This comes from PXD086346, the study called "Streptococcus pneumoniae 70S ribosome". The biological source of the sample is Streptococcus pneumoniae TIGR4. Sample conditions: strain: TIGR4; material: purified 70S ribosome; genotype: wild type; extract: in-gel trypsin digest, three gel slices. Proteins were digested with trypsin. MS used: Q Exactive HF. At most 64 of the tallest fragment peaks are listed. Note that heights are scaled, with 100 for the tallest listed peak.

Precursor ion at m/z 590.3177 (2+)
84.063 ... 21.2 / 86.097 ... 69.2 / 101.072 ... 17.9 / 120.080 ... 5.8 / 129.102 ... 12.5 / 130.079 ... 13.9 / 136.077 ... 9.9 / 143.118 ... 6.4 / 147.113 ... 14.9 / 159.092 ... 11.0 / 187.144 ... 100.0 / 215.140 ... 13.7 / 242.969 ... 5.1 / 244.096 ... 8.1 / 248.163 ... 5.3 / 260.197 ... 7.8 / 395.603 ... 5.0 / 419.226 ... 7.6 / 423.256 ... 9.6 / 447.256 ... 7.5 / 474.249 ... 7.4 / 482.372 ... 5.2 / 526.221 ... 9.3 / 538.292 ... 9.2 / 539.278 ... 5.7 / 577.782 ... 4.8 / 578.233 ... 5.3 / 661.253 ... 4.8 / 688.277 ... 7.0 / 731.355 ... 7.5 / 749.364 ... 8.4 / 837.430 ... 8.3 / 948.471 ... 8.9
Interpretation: TLQDAIDYLK
Match confidence: very high
Mods: none
Elemental formula: C53H86N12O18
Cleavages seen: 6 of 9
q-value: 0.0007
Protein: endopeptidase La (SP_1967, A0A0H2URQ4)
Protein positions: 333-342
Neutral mass: 1178.621 Da
Order not shown by the fragments: T1-L2, D4-I6
Peak assignments:
| m/z | ion |
|---|---|
| 187.14 | a2 |
| 86.10 | Imm-L/I |
| 101.07 | Imm-Q |
| 147.11 | y1 |
| 215.14 | b2 |
| 129.10 | y1-H2O |
| 136.08 | Imm-Y |
| 423.26 | y3 |
| 538.29 | y4 |
| 948.47 | y8-NH3 |
| 837.43 | y7 |
| 244.10 | internal QD |
| 260.20 | y2 |
| 419.23 | y7++ |
| 474.25 | y8-H2O++ |